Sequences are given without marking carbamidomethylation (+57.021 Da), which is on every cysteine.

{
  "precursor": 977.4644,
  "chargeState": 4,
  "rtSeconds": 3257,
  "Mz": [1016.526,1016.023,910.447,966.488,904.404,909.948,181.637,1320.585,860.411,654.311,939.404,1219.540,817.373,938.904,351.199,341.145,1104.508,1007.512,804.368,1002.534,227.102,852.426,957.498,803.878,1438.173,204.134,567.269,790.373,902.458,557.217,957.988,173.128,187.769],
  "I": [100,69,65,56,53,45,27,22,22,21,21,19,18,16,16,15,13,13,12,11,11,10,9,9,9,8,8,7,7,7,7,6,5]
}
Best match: KTPHQWEYGDHGGILVLVPENSETDSISYSTDFGK (strong, 90%)
PTMs: none
Chemical formula: C174H256N44O59
Explained intensity: 87%
Source protein: Vacuolar protein sorting/targeting protein VPS10 (PEP1, P32319)
Taxon: Saccharomyces cerevisiae
Neutral mass: 3905.828 Da
Order taken from the database: K1-I14, P19-E23, S26-I27, T31-D32, G34-K35
Labelled peaks: 204.134 (y2), 227.102 (PE internal), 341.145 (PEN internal), 351.199 (y3), 557.217 (PENSE internal), 567.269 (y5), 654.311 (y6), 803.878 (b14^2), 817.373 (y7), 860.411 (b15^2), 904.404 (y8), 909.948 (b16^2), 910.447 (b16^2+i), 938.904 (y17^2), 939.404 (y17^2+i), 957.498 (b17-18^2), 957.988 (b17-17^2), 966.488 (b17^2), 1007.512 (b18-17^2), 1016.023 (b18^2), 1016.526 (b18^2+i), 1104.508 (y10), 1219.540 (y11), 1320.585 (y12)

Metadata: Taxon: Saccharomyces cerevisiae. Conditions of this sample: strain: BY4741; material: isolated vacuoles; genotype: vps35 deletion; time: stationary phase. Protease: trypsin. Spectra were acquired by HCD fragmentation; the instrument was Orbitrap Eclipse.